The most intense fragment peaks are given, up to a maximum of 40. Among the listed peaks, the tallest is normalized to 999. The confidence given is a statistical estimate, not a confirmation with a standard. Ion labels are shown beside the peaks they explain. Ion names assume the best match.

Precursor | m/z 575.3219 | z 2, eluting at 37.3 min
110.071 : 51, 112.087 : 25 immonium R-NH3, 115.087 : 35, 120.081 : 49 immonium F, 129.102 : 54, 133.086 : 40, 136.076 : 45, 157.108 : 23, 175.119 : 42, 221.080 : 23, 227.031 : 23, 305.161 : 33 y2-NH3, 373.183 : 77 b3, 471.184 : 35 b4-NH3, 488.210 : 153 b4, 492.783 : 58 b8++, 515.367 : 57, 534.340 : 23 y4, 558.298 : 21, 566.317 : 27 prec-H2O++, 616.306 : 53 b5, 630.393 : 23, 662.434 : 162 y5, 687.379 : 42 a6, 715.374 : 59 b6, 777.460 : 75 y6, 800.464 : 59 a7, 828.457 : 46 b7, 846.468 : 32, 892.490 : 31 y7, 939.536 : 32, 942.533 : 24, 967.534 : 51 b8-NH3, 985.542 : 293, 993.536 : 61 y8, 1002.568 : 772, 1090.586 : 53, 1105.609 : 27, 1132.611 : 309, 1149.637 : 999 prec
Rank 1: RTDDKVIRF
Probability: 99%
Mods: none
Molecular formula: C50H84N16O15
Calculated monoisotopic mass: 1148.6302 Da
Cleavages seen: 8 of 8
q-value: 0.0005
Source protein: Constitutive coactivator of PPAR-gamma-like protein 1 (FAM120A, Q9NZB2)
Position in protein: 313-321
Taxon: Homo sapiens
Precursor neutral mass: 1148.629 Da
Residues whose order the peaks leave open: none

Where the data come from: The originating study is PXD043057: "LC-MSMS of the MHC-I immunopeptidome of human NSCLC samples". Sample from Homo sapiens. Sample conditions: material: lung tumor tissue; clinical group: non-small cell lung carcinoma; extract: MHC class I immunoprecipitation (W6/32), eluted peptides. No protease was used to prepare these peptides. Measured on orbitrap.